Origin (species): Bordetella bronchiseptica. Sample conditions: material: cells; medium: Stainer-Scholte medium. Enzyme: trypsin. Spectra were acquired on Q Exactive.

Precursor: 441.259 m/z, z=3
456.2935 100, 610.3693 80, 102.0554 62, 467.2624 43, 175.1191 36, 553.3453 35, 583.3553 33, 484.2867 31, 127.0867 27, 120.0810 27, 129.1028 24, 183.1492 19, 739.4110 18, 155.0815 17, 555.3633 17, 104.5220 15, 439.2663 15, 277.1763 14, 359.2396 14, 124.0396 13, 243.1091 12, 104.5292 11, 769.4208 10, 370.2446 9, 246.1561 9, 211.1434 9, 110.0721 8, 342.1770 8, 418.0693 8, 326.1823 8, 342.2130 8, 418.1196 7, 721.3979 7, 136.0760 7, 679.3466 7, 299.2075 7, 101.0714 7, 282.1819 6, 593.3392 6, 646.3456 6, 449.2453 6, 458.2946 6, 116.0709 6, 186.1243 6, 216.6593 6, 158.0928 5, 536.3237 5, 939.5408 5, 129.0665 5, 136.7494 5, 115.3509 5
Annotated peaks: int GA-CO 101.0714, imm. E 102.0554, int GP-CO 127.0867, int GA 129.0665, int GP 155.0815, y1-NH3 158.0928, y1 175.1191, int PL-CO 183.1492, int PL 211.1434, int GAN 243.1091, y2 246.1561, y5²⁺ 277.1763, b3-NH3 282.1819, b3 299.2075, int GANV 342.1770, y3-NH3 342.2130, y3 359.2396, b4 370.2446, y4-NH3 439.2663, y4 456.2935, b5-NH3 467.2624, b5 484.2867, y5-NH3 536.3237, y5 553.3453, a6 555.3633, b6 583.3553, y6-NH3 593.3392, y6 610.3693, y7-H2O 721.3979, y7 739.4110, b8 769.4208
Proposed peptide: KLGANVEGPPLAR, very high, 99%
Modified residues: none
Chemical formula: C58H100N18O17
Share of listed intensity explained: 78%
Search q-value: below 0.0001
Protein: Lysine--tRNA ligase (lysS, Q7WK46)
Residues: 354-366
Neutral mass: 1320.755 Da
Residues the ladder does not order: K1-G3